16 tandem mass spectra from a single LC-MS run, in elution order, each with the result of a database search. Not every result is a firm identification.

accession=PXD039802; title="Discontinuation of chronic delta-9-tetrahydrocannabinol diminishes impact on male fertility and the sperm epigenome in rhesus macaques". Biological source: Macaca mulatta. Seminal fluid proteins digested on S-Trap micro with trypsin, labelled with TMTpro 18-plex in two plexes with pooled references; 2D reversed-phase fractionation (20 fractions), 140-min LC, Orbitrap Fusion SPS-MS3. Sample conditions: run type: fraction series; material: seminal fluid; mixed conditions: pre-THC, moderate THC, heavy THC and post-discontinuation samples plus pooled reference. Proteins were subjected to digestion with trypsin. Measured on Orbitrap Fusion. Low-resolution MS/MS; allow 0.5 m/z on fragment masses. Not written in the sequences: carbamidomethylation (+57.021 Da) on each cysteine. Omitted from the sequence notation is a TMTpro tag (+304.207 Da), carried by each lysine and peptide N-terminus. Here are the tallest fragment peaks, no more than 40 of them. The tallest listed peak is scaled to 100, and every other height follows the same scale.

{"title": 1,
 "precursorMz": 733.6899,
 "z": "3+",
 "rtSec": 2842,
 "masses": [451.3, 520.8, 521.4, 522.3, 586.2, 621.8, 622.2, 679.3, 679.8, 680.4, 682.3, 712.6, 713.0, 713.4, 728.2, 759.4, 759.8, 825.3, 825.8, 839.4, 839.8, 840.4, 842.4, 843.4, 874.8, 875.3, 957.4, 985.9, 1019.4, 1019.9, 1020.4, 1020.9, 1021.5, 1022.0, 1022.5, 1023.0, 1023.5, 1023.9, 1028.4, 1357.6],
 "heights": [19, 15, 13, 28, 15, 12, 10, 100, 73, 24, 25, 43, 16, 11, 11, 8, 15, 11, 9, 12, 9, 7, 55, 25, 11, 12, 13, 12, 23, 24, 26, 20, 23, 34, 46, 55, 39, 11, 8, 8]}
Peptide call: RETYGEMADCCAK
Conf.: 0.99
Elemental formula: C78[13C]14H149N21[15N]4O30S3 | Monoisotopic mass: 2198.0415 Da | Intensity explained: 45% | Observed mass: 2198.048 Da
Matched peaks:
- 451.3: y1
- 522.3: y2
- 682.3: y3
- 842.4: y4
- 957.4: y5
- 1028.4: y6
- 520.8: b6(2+)
- 586.2: b7(2+)
- 621.8: b8(2+)
- 1357.6: b9
- 679.3: b9(2+)
- 759.8: b10(2+)
- 839.4: b11(2+)
- 875.3: b12(2+)
- 825.3: y4-NH3
- 1022.5: b6-H2O
- 843.4: y4 13C

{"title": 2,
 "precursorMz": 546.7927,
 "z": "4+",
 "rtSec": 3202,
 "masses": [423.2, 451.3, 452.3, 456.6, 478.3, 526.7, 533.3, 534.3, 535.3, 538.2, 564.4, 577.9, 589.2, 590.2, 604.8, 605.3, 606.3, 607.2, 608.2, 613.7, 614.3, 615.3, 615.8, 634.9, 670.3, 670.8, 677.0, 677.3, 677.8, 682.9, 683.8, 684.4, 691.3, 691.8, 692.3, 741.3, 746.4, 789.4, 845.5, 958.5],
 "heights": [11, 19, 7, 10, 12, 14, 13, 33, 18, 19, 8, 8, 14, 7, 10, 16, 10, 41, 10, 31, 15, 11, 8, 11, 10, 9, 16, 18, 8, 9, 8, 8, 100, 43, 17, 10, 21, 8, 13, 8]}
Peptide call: VEVNVIHTANPVEHANH
Conf.: 0.99
Elemental formula: C89[13C]7H151N27[15N]2O29 | Monoisotopic mass: 2183.1408 Da | Intensity explained: 44% | Observed mass: 2183.142 Da
Matched peaks:
- 478.3: y4
- 607.2: y5
- 613.7: y11(2+)
- 670.3: y12(2+)
- 533.3: b2
- 746.4: b4
- 845.5: b5
- 958.5: b6
- 634.9: b9(2+)
- 691.3: b10(2+)
- 789.4: b12(2+)
- 589.2: y5-H2O
- 608.2: y5 13C

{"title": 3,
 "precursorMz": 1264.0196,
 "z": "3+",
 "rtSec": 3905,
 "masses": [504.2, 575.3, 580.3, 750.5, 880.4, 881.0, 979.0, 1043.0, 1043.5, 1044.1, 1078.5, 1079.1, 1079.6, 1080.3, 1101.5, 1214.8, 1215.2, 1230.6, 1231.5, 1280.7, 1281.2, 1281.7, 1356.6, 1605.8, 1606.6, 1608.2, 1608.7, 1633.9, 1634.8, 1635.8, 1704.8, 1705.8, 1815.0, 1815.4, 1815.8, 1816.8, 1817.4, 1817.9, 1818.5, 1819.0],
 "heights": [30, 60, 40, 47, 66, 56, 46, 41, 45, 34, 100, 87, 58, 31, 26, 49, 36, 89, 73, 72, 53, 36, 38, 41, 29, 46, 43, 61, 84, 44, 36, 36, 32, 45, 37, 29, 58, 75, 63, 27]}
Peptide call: AQAPAASAEEPKPVEAPAANSDQ(deam)TVAVKE
Conf.: 0.75
Close rivals: AQAPAASAEEPKPVEAPAAN(deam)SDQTVAVKE - 0.10; none of these - 0.15
Observed mass: 3789.037 Da
Matched peaks for the first candidate:
- 580.3: y2
- 750.5: y4
- 1079.6: y7
- 1281.7: y9
- 1634.8: y13
- 1280.7: y19(2+)
- 1608.2: y26(2+)
- 504.2: b2
- 575.3: b3
- 1101.5: b9
- 1230.6: b10
- 880.4: b12(2+)
- 979.0: b14(2+)
- 1043.5: b15(2+)
- 1078.5: b16(2+)
- 1356.6: b22(2+)
- 1605.8: b27(2+)
- 1215.2: b28(3+)
- 1231.5: b10 13C
- 1635.8: y13 13C

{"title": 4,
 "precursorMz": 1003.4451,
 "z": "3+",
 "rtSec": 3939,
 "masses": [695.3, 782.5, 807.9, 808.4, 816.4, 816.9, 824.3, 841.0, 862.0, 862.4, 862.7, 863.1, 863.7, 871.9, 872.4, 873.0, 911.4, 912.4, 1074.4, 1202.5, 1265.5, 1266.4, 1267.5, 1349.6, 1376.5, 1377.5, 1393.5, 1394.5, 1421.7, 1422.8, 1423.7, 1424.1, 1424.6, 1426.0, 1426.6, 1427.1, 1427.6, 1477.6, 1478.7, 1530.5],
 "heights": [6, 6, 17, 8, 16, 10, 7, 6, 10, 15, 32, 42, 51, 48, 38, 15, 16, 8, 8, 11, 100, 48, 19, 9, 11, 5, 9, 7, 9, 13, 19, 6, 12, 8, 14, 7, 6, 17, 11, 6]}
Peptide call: QYWEYQFQHQPSQEECEGSSR selected as M+1
Conf.: 0.95
Elemental formula: C124[13C]7H184N34[15N]2O44S | Monoisotopic mass: 3006.3163 Da | Intensity explained: 55% | Observed mass: 3007.313 Da (M+1 peak)
Matched peaks:
- 695.3: y6
- 824.3: y7
- 1265.5: y11
- 1393.5: y12
- 1530.5: y13
- 782.5: b3
- 911.4: b4
- 1074.4: b5
- 1202.5: b6
- 1349.6: b7
- 1477.6: b8
- 807.9: b9(2+)
- 871.9: b10(2+)
- 1376.5: y12-NH3
- 863.1: b10-H2O(2+)
- 912.4: b4 13C
- 1266.4: y11 13C
- 1377.5: y12-NH3 13C
- 1394.5: y12 13C
- 1478.7: b8 13C

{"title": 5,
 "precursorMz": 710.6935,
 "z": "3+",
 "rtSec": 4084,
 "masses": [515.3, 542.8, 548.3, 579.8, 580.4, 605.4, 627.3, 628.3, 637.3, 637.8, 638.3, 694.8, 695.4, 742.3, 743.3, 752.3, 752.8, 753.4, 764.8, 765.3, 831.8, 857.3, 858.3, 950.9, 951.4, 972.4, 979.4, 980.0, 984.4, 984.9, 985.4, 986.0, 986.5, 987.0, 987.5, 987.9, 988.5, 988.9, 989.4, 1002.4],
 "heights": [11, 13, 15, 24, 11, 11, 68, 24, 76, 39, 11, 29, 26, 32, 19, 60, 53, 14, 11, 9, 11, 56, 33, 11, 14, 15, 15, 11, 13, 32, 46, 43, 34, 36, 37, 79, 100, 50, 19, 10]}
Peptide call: YKEEN(deam)DDFASFR
Conf.: 0.98
Elemental formula: C83[13C]14H142N18[15N]4O31 | Monoisotopic mass: 2129.0562 Da | Intensity explained: 38% | Observed mass: 2129.059 Da
Matched peaks:
- 627.3: y5
- 742.3: y6
- 857.3: y7
- 972.4: y8
- 831.8: y11(2+)
- 515.3: b3(2+)
- 579.8: b4(2+)
- 637.3: b5(2+)
- 694.8: b6(2+)
- 752.3: b7(2+)
- 628.3: y5 13C
- 743.3: y6 13C
- 858.3: y7 13C

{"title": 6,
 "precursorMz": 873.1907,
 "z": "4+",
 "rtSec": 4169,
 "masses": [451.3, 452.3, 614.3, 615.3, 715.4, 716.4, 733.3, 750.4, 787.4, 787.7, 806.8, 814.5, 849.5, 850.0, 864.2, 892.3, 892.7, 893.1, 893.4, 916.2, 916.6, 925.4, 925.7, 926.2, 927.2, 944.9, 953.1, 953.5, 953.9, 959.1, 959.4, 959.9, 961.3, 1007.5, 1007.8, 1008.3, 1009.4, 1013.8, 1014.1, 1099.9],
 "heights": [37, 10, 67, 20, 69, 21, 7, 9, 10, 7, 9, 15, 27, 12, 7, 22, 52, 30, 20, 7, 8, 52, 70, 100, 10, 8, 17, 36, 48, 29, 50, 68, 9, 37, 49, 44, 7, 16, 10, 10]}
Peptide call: SPPEISHGVVAHTSDSYQYGEEVTYK selected as M+1
Conf.: 0.85
Close rivals: none of these - 0.15
Elemental formula: C143[13C]14H236N34[15N]4O51 | Monoisotopic mass: 3487.7393 Da | Intensity explained: 41% | Observed mass: 3488.734 Da (M+1 peak)
Matched peaks:
- 451.3: y1
- 614.3: y2
- 814.5: y4
- 953.9: b16(2+)
- 733.3: b18(3+)
- 849.5: b21(3+)
- 892.7: b22(3+)
- 959.4: b24(3+)
- 1013.8: b25(3+)
- 715.4: y3 or b4
- 925.4: y22(3+) or b23(3+)
- 452.3: y1 13C
- 615.3: y2 13C

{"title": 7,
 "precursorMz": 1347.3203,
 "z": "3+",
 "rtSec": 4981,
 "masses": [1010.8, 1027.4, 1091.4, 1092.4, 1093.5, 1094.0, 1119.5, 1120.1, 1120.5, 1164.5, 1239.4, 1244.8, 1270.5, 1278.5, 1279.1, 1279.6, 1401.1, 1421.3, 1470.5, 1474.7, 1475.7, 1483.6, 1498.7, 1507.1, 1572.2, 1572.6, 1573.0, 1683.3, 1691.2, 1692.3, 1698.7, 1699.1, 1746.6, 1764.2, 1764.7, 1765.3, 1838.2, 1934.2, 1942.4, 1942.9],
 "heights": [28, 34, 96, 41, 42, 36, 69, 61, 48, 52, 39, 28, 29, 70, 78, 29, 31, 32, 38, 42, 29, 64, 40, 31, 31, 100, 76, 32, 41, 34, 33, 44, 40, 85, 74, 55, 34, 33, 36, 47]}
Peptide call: EDTVFMPDEDERKEYILNDTGCHYVGAAR selected as M+1
Conf.: 0.60
Close rivals: none of these - 0.40
Observed mass: 4038.939 Da (M+1 peak)
Matched peaks:
- 1091.4: y10
- 1279.1: y19(2+)
- 1401.1: y21(2+)
- 1507.1: y23(2+)
- 1572.6: y24(2+)
- 1027.4: b6
- 1239.4: b8
- 1483.6: b10
- 1474.7: b19(2+)
- 1270.5: y19-NH3(2+)
- 1092.4: y10 13C

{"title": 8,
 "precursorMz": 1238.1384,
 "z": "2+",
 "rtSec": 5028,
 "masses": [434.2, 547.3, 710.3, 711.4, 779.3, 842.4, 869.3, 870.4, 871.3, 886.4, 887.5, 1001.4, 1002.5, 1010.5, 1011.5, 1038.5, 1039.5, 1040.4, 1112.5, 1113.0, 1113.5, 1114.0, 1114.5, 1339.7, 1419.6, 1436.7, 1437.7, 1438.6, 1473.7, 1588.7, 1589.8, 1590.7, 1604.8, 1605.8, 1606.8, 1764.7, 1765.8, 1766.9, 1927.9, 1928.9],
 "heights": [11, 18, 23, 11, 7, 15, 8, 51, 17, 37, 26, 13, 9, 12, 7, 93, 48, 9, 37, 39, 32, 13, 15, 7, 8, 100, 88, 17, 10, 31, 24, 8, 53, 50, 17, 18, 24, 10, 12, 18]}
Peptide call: EIYCPAPPQIDNGIIQGER selected as M+1
Conf.: 0.99
Elemental formula: C102[13C]7H173N27[15N]2O34S | Monoisotopic mass: 2473.2596 Da | Intensity explained: 77% | Observed mass: 2474.262 Da (M+1 peak)
Matched peaks:
- 886.4: y8
- 1001.4: y9
- 1114.5: y10
- 1339.7: y12
- 1436.7: y13
- 1604.8: y15
- 1764.7: y16
- 1927.9: y17
- 434.2: b1
- 547.3: b2
- 710.3: b3
- 870.4: b4
- 1038.5: b6
- 1473.7: b10
- 1588.7: b11
- 869.3: y8-NH3
- 1419.6: y13-NH3
- 842.4: a4
- 1010.5: a6
- 711.4: b3 13C
- 871.3: b4 13C
- 887.5: y8 13C
- 1002.5: y9 13C
- 1039.5: b6 13C
- 1437.7: y13 13C
- 1589.8: b11 13C
- 1605.8: y15 13C

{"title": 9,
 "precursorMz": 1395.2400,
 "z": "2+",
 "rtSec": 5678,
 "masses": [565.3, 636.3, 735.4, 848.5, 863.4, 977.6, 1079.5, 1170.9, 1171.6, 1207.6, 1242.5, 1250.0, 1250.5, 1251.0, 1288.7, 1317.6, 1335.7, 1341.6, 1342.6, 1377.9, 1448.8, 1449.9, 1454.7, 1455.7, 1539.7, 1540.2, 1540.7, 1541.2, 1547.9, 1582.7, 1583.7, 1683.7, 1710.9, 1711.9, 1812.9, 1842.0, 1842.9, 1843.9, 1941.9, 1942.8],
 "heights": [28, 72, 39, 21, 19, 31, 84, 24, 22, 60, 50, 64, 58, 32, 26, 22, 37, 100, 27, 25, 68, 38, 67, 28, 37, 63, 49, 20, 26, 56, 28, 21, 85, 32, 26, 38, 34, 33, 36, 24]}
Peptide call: TQGGSQTN(deam)YVLQTEELVANK
Conf.: 0.90
Elemental formula: C108[13C]14H199N27[15N]4O42 | Monoisotopic mass: 2788.4740 Da | Intensity explained: 68% | Observed mass: 2788.465 Da
Matched peaks:
- 565.3: y2
- 636.3: y3
- 735.4: y4
- 848.5: y5
- 977.6: y6
- 1207.6: y8
- 1335.7: y9
- 1448.8: y10
- 1547.9: y11
- 1710.9: y12
- 863.4: b6
- 1079.5: b8
- 1242.5: b9
- 1341.6: b10
- 1454.7: b11
- 1582.7: b12
- 1683.7: b13
- 1812.9: b14
- 1941.9: b15
- 1317.6: y9-H2O
- 1342.6: b10 13C
- 1449.9: y10 13C
- 1455.7: b11 13C
- 1583.7: b12 13C
- 1711.9: y12 13C
- 1942.8: b15 13C

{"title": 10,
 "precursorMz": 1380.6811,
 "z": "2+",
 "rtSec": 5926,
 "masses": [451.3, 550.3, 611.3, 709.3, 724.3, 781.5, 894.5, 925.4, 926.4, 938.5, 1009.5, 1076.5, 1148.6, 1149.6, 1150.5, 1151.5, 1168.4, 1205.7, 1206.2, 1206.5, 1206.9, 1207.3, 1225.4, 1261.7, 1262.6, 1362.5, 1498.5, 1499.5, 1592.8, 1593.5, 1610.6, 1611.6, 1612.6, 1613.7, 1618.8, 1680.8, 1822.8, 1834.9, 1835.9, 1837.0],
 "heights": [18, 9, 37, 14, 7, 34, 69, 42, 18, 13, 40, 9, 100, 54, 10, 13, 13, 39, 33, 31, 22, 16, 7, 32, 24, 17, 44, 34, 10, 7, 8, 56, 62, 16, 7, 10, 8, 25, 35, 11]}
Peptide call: ECDTDGWTNDIPICEVVK selected as M+1
Conf.: 0.85
Close rivals: none of these - 0.15
Elemental formula: C106[13C]14H189N25[15N]4O40S2 | Monoisotopic mass: 2758.3439 Da | Intensity explained: 55% | Observed mass: 2759.348 Da (M+1 peak)
Matched peaks:
- 451.3: y1
- 550.3: y2
- 938.5: y5
- 1148.6: y7
- 1261.7: y8
- 1834.9: y13
- 709.3: b3
- 925.4: b5
- 1168.4: b7
- 1498.5: b10
- 1611.6: b11
- 1593.5: b11-H2O
- 1680.8: a12
- 926.4: b5 13C
- 1149.6: y7 13C
- 1262.6: y8 13C
- 1499.5: b10 13C
- 1612.6: b11 13C

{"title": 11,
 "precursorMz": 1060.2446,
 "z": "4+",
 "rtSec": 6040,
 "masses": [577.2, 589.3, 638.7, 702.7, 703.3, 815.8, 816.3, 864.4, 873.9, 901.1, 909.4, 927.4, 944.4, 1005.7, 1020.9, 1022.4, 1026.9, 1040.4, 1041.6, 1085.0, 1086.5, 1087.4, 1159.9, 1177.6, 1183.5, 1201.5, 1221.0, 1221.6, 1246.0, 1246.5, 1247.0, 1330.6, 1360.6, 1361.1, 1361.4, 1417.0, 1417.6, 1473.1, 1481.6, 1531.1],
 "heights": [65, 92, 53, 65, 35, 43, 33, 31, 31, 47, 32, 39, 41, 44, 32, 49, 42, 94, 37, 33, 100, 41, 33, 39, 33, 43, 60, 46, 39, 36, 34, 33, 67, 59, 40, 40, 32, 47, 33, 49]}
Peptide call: NEDYTIHVQLNDYVDIICPHYEDHSVADAAMER selected as M+1
Conf.: 0.90
Elemental formula: C177[13C]7H275N47[15N]2O62S2 | Monoisotopic mass: 4235.9489 Da | Intensity explained: 54% | Observed mass: 4236.949 Da (M+1 peak)
Matched peaks:
- 577.2: y5
- 1086.5: y10
- 1201.5: y11
- 1330.6: y12
- 944.4: y16(2+)
- 1246.0: y21(2+)
- 1360.6: y23(2+)
- 1417.0: y24(2+)
- 1481.6: y25(2+)
- 1531.1: y26(2+)
- 1020.9: y26(3+)
- 927.4: b5
- 1040.4: b6
- 1177.6: b7
- 589.3: b7(2+)
- 873.9: b12(2+)
- 909.4: b5-H2O
- 1022.4: b6-H2O
- 1041.6: b6 13C
- 1087.4: y10 13C

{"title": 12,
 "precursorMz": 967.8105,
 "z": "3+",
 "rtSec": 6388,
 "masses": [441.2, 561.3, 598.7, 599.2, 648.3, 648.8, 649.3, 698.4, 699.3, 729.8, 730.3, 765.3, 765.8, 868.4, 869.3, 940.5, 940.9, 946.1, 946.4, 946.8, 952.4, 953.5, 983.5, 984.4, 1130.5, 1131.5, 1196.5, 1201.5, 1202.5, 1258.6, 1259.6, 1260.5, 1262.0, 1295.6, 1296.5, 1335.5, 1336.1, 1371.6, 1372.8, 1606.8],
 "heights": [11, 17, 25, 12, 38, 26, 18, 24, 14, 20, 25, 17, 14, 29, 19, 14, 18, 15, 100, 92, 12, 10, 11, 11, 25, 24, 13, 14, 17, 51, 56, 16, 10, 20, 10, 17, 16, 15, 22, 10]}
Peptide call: M(ox)SDNLADEVYALGAFDGLHTVEGR selected as M+1
Conf.: 0.99
Elemental formula: C119[13C]7H195N31[15N]2O43S | Monoisotopic mass: 2899.3983 Da | Intensity explained: 44% | Observed mass: 2900.410 Da (M+1 peak)
Matched peaks:
- 561.3: y5
- 698.4: y6
- 868.4: y8
- 983.5: y9
- 1130.5: y10
- 1201.5: y11
- 1258.6: y12
- 1371.6: y13
- 441.2: b5(2+)
- 952.4: b6
- 1196.5: b8
- 598.7: b8(2+)
- 1295.6: b9
- 648.3: b9(2+)
- 729.8: b10(2+)
- 765.3: b11(2+)
- 1335.5: b22(2+)
- 1262.0: b21-NH3(2+) or b21-H2O(2+)
- 699.3: y6 13C
- 869.3: y8 13C
- 1296.5: b9 13C

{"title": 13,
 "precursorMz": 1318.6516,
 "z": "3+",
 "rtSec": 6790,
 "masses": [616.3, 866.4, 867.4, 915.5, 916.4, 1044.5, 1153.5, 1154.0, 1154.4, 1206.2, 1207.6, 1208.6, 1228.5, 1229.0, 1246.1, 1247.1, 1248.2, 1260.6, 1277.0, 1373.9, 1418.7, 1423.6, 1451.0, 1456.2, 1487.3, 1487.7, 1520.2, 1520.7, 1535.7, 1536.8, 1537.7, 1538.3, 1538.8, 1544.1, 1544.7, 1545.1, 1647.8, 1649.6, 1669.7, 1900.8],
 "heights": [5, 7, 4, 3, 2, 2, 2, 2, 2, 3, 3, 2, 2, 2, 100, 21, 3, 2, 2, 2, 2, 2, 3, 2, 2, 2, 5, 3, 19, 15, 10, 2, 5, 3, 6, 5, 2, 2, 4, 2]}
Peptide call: FGLEDPEDDICKYDFVEVEEPSDGTILGR selected as M+1
Conf.: 0.90
Elemental formula: C162[13C]14H268N36[15N]4O60S | Monoisotopic mass: 3951.9221 Da | Intensity explained: 24% | Observed mass: 3952.933 Da (M+1 peak)
Matched peaks:
- 616.3: y6
- 915.5: y9
- 1044.5: y10
- 1647.8: y15
- 1373.9: y21(2+)
- 1544.7: y24(2+)
- 866.4: b5
- 1207.6: b8
- 1154.0: b14(2+)
- 1520.2: b20(2+)
- 1418.7: b10-NH3
- 1535.7: y24-NH3(2+) or y24-H2O(2+)
- 867.4: b5 13C
- 916.4: y9 13C
- 1208.6: b8 13C

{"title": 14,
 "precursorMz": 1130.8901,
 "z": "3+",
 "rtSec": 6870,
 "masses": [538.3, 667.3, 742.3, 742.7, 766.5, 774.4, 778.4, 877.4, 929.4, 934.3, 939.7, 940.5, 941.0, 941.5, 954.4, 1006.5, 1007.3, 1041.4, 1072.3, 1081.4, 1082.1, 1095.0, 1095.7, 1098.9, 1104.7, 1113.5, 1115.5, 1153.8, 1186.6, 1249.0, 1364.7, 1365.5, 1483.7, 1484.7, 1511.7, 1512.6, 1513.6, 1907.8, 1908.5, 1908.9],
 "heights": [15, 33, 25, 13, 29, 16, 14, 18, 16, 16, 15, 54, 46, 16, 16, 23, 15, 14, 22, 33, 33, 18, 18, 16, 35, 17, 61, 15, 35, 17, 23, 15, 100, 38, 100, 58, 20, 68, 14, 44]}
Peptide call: CLAEVENDEM(ox)PADLPSLAADYVESK
Conf.: 0.99
Elemental formula: C133[13C]14H234N30[15N]4O52S2 | Monoisotopic mass: 3389.6504 Da | Intensity explained: 65% | Observed mass: 3389.648 Da
Matched peaks:
- 538.3: y2
- 667.3: y3
- 766.5: y4
- 929.4: y5
- 1115.5: y7
- 1186.6: y8
- 1483.7: y11
- 742.3: y11(2+)
- 940.5: y15(2+)
- 778.4: b4
- 877.4: b5
- 1006.5: b6
- 1364.7: b9
- 1511.7: b10
- 1907.8: b14
- 954.4: b14(2+)
- 1249.0: y20-NH3(2+) or y20-H2O(2+)
- 1007.3: b6 13C
- 1365.5: b9 13C
- 1484.7: y11 13C
- 1512.6: b10 13C

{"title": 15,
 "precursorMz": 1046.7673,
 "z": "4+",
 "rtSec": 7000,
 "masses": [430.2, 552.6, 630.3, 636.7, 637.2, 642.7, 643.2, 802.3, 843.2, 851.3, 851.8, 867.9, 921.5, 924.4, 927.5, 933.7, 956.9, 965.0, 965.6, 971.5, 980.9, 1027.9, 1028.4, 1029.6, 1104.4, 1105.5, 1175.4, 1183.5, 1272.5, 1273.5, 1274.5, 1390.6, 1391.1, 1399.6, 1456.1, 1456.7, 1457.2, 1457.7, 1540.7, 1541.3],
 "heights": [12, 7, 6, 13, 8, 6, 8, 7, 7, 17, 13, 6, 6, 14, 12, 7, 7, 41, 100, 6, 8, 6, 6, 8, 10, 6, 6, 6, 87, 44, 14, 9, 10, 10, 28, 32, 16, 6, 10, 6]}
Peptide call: LHDNENAWSGDSAPVELILSDETLPAPEFTAEPASR selected as M+1
Conf.: 0.85
Close rivals: none of these - 0.15
Elemental formula: C177[13C]7H281N45[15N]2O64 | Monoisotopic mass: 4182.0354 Da | Intensity explained: 62% | Observed mass: 4183.040 Da (M+1 peak)
Matched peaks:
- 430.2: y4
- 630.3: y6
- 1104.4: y10
- 552.6: y10(2+)
- 1175.4: y11
- 1272.5: y12
- 636.7: y12(2+)
- 965.6: y18(2+)
- 642.7: b8(2+)
- 851.3: b13(2+)
- 1183.5: b19(2+)
- 1399.6: b23(2+)
- 1456.7: b24(2+)
- 1540.7: b26(2+)
- 956.9: y18-H2O(2+)
- 1390.6: b23-H2O(2+)
- 1105.5: y10 13C
- 1273.5: y12 13C

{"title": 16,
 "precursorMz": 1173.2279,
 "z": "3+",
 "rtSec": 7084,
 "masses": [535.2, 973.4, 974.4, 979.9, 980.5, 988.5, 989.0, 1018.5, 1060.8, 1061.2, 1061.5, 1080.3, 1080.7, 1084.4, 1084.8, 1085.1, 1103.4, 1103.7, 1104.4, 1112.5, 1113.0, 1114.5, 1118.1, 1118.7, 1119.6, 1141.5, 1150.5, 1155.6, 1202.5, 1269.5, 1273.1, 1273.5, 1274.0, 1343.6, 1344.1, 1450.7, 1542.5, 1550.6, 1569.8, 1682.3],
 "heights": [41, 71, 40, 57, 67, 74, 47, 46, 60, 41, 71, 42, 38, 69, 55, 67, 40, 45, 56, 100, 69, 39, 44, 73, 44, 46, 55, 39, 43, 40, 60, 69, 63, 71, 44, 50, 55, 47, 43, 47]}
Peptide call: DDNPNLPPLVRPEVDVMCTAFHDNEATF
Conf.: 0.85
Close rivals: none of these - 0.15
Elemental formula: C147[13C]7H234N38[15N]2O50S2 | Monoisotopic mass: 3516.6614 Da | Intensity explained: 29% | Observed mass: 3516.662 Da
Matched peaks:
- 980.5: y8
- 1542.5: y13
- 1273.5: y22(2+)
- 535.2: b2
- 973.4: b6
- 988.5: b15(2+)
- 1103.7: b17(2+)
- 1269.5: b20(2+)
- 1343.6: b21(2+)
- 1084.8: b26(3+)
- 974.4: b6 13C